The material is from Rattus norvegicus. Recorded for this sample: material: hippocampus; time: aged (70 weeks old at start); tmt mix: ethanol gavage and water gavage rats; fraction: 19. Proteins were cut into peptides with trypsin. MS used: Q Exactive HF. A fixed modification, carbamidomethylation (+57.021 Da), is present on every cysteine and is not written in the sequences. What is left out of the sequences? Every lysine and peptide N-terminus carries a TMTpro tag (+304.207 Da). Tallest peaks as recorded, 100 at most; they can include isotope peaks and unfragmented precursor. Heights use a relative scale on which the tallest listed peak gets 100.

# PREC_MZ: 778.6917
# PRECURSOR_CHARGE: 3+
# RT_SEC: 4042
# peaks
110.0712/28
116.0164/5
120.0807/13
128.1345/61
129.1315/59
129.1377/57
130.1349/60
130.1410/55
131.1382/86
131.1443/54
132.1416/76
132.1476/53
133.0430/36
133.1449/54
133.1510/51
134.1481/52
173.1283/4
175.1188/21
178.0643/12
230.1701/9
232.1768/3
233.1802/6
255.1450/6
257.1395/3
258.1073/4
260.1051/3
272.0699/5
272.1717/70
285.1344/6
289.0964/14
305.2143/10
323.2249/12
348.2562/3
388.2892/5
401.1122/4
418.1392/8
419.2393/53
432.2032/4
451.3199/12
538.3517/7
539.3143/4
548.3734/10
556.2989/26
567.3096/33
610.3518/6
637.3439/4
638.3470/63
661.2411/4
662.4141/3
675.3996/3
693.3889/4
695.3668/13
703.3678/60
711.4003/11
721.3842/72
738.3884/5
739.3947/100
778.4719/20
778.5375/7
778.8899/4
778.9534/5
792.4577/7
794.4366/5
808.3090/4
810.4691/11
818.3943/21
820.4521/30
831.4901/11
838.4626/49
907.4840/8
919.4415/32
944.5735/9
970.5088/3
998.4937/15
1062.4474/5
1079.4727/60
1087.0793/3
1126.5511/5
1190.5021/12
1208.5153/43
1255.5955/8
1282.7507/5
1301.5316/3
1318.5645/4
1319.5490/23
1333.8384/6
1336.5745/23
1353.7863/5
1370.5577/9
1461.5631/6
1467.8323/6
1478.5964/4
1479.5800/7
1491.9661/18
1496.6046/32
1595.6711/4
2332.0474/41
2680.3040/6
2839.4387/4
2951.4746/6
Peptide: DFATVCQECTDFHFPR (confidence 99%)
Modifications: only the fixed ones | Mass error: +0.1 ppm | Bond coverage: 14 of 15 | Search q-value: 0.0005 | Protein match: FERRY endosomal RAB5 effector complex subunit 3 (Ferry3, D4A770) | Species: Rattus norvegicus | Precursor neutral mass: 2333.053 Da | Order not fixed by the main ion series: D1-F2
Fragment matches: 110.0712 -> Imm-H | 120.0807 -> Imm-F | 128.1345 -> tag reporter | 129.1315 -> tag reporter | 129.1377 -> tag reporter | 130.1349 -> tag reporter | 130.1410 -> tag reporter | 131.1382 -> tag reporter | 131.1443 -> tag reporter | 132.1416 -> tag reporter | 132.1476 -> tag reporter | 133.0430 -> Imm-C(cam) | 133.1449 -> tag reporter | 133.1510 -> tag reporter | 134.1481 -> tag reporter | 175.1188 -> y1 | 255.1450 -> y2-NH3 | 257.1395 -> internal FH-CO | 258.1073 -> internal QE | 260.1051 -> internal VC | 272.1717 -> y2 | 285.1344 -> internal FH | 289.0964 -> internal CQ | 305.2143 -> cleaved tag | 418.1392 -> internal CQE | 419.2393 -> y3 | 432.2032 -> internal FHF | 539.3143 -> a2 | 556.2989 -> y4 | 567.3096 -> b2 | 610.3518 -> a3 | 638.3470 -> b3 | 703.3678 -> y5 | 711.4003 -> a4 | 721.3842 -> b4-H2O | 739.3947 -> b4 | 810.4691 -> a5 | 818.3943 -> y6 | 820.4521 -> b5-H2O | 838.4626 -> b5 | 919.4415 -> y7 | 998.4937 -> b6 | 1062.4474 -> y8-NH3 | 1079.4727 -> y8 | 1126.5511 -> b7 | 1190.5021 -> y9-H2O | 1208.5153 -> y9 | 1255.5955 -> b8 | 1318.5645 -> y10-H2O | 1319.5490 -> y10-NH3 | 1336.5745 -> y10 | 1478.5964 -> y11-H2O | 1479.5800 -> y11-NH3 | 1496.6046 -> y11 | 1595.6711 -> y12